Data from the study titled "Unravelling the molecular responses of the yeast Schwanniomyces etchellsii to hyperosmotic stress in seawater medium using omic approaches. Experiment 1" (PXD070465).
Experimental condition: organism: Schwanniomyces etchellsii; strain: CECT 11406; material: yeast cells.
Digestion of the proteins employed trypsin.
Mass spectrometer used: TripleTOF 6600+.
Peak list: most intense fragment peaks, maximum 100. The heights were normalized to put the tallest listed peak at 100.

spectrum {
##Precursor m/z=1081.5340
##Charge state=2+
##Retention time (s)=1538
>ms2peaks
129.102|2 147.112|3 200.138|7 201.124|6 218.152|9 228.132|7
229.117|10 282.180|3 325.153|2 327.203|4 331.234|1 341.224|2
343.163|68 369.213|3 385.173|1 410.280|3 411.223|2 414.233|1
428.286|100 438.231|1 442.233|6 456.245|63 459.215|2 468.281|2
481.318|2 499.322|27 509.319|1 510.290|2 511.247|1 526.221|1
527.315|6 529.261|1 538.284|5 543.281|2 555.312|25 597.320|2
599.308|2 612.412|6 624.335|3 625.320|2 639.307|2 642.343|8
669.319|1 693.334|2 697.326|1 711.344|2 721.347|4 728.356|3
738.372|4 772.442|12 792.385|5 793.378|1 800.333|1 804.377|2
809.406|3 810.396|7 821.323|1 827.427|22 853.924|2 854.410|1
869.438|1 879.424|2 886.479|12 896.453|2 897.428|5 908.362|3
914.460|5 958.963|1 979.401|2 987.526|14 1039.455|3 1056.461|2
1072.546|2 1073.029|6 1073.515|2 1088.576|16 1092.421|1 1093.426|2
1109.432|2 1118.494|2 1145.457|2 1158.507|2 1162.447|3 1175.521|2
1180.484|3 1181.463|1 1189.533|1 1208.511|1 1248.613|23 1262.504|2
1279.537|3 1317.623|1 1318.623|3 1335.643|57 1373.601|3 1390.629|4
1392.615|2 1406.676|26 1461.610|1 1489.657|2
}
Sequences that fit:
1. DINIVSNASC[Carbamidomethyl]TTNC[Carbamidomethyl]LAPLAK - secure
Modifications: carbamidomethylation on C10 and carbamidomethylation on C14
Calculated monoisotopic mass: 2161.0507 Da
Explained intensity: 85%
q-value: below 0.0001
Observed mass: 2161.053 Da
Residues the ladder does not order: D1-I2
Ions assigned:
428.286 → y4
343.163 → b3
456.245 → b4
1335.643 → y12
499.322 → y5
1406.676 → y13
555.312 → b5
1248.613 → y11
827.427 → b8
1088.576 → y10
987.526 → y9
886.479 → y8
772.442 → y7
229.117 → b2
218.152 → y2
642.343 → b6
810.396 → b8-17
228.132 → internal IN
200.138 → y2-18
201.124 → a2
612.412 → y6
1073.029 → precursor-17^2
527.315 → a5
538.284 → b5-17
897.428 → b9-17
914.460 → b9
738.372 → b7-18
327.203 → internal NIV
1390.629 → b13
1318.623 → y12-17
147.112 → y1
282.180 → internal LAP
624.335 → b6-18
1373.601 → b13-17
809.406 → b8-18
853.924 → y16^2
1175.521 → b11
325.153 → b3-18
625.320 → b6-17
1158.507 → b11-17
1056.461 → b10-18
896.453 → b9-18
129.102 → y1-18
804.377 → y15^2
1072.546 → precursor-18^2
438.231 → b4-18
958.963 → y18-17^2
1317.623 → y12-18
414.233 → internal NIVS
331.234 → y3